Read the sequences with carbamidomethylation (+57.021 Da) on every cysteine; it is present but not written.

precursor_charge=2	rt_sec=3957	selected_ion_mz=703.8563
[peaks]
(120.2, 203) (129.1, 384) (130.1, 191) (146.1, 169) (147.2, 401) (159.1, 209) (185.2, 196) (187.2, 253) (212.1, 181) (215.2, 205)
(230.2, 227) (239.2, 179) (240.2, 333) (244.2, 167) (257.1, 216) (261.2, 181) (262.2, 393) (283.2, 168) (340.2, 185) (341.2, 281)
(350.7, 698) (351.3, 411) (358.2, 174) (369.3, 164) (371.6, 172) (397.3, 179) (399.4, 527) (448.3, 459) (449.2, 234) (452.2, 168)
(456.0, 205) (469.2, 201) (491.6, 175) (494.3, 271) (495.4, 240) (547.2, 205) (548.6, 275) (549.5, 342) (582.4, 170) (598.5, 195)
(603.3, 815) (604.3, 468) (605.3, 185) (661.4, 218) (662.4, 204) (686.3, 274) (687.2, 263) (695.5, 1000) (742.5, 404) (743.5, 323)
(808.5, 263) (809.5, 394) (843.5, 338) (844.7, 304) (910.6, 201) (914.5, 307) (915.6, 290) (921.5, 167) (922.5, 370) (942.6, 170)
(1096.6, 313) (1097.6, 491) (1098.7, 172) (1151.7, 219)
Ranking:
1) QQTQLFNVWDK [secure, 99%]
Modified residues: none | Molecular formula: C64H95N17O19 | Calculated mass: 1405.6990 Da | Precursor mass error: -0.7 ppm | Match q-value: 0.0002
Peak labels: y3 448.3, y1 147.2, y2 262.2, y1-H2O 129.1, b2-NH3 240.2, b3-NH3 341.2, y6 808.5, y5 661.4, b2 257.1, imm. W 159.1, y4 547.2, imm. F 120.2, b4-NH3 469.2, b3-H2O 340.2, b2-H2O 239.2, b3 358.2, b5-NH3 582.4, b8-NH3 942.6, y7 921.5, y2-H2O 244.2

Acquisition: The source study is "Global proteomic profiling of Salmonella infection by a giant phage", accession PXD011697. Organism: Salmonella phage SPN3US. The sample: material: cells; medium: M9CA medium with glucose. Proteolytic enzyme: trypsin. The peptides were measured on Orbitrap Fusion Lumos. Fragment masses are of low resolution, good to about 0.5 m/z.